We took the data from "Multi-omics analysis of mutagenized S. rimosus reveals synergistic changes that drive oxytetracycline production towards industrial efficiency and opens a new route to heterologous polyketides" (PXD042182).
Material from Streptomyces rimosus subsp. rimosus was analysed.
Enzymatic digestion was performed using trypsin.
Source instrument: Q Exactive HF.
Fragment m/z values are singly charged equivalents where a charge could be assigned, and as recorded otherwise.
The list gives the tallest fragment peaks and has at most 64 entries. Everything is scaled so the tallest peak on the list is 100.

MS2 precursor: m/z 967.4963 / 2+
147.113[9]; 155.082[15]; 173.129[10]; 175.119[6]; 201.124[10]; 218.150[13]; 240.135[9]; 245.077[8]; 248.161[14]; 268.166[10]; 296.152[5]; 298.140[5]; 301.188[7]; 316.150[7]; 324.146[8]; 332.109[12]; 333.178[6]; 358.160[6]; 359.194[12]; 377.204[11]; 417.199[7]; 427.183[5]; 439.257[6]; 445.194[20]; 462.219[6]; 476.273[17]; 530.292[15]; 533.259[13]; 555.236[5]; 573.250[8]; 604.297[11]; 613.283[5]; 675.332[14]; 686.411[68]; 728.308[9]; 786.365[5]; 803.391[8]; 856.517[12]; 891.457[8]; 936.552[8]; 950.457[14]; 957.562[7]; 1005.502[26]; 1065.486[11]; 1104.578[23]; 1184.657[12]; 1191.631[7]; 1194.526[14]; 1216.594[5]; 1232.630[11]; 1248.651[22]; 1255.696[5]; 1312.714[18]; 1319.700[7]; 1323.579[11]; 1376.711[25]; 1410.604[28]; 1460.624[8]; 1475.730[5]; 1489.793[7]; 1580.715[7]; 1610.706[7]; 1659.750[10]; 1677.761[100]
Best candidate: LSDELGAGSM(ox)TGLPIVETK (confidence 0.99)
Modifications: oxidation on M10; Calculated mass: 1932.9714 Da; Explained intensity: 43%; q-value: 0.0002; Source protein: ATP synthase subunit alpha (atpA, A0ABY3Z0A8); Taxon: Streptomyces rimosus; Precursor neutral mass: 1932.978 Da; Residues whose order the peaks leave open: L1-S2, S9-M10, G12-L13, P14-I15
Interpreted peaks: y1 (147.113); y2 (248.161); y3 (377.204); y4 (476.273); y6 (686.411); y8 (856.517); y9 (957.562); y11 (1191.631); y12 (1248.651); y13 (1319.700); y14 (1376.711); y15 (1489.793); b2 (201.124); b3 (316.150); b4 (445.194); y3-H2O (359.194); y12-CH4SO (1184.657); y13-CH4SO (1255.696); y14-CH4SO (1312.714); b3-H2O (298.140); b4-H2O (427.183); a2 (173.129); a4 (417.199); int(GLP) (268.166); int(SDE) (332.109); int(DEL) (358.160); int(PIVE) (439.257)